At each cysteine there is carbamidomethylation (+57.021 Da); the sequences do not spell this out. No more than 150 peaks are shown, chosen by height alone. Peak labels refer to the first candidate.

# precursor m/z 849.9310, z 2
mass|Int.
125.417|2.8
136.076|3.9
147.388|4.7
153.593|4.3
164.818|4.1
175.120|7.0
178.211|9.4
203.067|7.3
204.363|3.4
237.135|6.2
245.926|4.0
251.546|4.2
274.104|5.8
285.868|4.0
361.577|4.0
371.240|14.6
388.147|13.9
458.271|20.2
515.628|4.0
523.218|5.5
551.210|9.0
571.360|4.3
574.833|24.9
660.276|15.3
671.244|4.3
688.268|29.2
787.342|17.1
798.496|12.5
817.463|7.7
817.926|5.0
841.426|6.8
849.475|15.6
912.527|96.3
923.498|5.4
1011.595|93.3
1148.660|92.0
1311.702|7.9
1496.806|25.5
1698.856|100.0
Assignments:
175.12: y(1)+
371.24: y(3)+
458.27: y(4)+
571.36: y(5)+
798.50: y(7)+
912.53: y(8)+
1011.60: y(9)+
1148.66: y(10)+
574.83: y(10)++
1311.70: y(11)+
1496.81: y(13)+
203.07: b(2)+
274.10: b(3)+
388.15: b(4)+
551.21: b(5)+
688.27: b(6)+
787.34: b(7)+
671.24: b(6)-NH3+
523.22: a(5)+
660.28: a(6)+
841.43: p-NH3++
1698.86: p+
237.14: int. HV
136.08: imm(Y)
Best candidate: SDANYHVNNLLSPVR
Estimated confidence: 0.99
Mass error: -0.6 ppm
Explained intensity: 88%
Observed mass: 1697.847 Da
Specificity: one end was not made by the enzyme

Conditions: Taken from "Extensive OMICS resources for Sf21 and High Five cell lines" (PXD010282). Species in the dataset: Spodoptera frugiperda and Trichoplusia ni. The sample: strain: High Five; material: cells; extract: tryptic peptides, high pH reversed-phase prefractionated; method: MaxQuant Andromeda peak list, HCD FTMS. Protease: trypsin. Processing: isotope clusters collapsed and converted to charge 1; other peaks left as measured.